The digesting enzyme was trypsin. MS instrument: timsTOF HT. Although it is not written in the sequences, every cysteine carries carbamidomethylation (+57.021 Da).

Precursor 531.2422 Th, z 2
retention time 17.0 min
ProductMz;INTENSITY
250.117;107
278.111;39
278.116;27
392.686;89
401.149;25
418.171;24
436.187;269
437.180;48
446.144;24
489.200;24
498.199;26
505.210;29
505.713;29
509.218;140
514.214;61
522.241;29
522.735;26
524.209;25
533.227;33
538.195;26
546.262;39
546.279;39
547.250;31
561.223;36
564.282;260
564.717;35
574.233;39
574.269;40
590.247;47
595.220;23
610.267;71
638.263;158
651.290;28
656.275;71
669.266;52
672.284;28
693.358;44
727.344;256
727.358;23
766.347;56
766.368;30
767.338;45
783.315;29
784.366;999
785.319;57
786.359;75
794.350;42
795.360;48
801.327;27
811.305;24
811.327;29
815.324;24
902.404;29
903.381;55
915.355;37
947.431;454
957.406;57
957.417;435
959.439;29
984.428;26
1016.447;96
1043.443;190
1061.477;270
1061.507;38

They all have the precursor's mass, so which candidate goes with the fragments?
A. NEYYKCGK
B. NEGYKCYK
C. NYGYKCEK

Option C.

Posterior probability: 0.99
Identified fragments: 250.117 -> a2, 278.116 -> b2, 392.686 -> y6++, 436.187 -> y3, 498.199 -> b4, 509.218 -> int. GYKC, 522.241 -> prec-H2O++, 547.250 -> y4-NH3, 564.282 -> y4, 727.344 -> y5, 767.338 -> y6-NH3, 784.366 -> y6, 947.431 -> y7, 1061.477 -> prec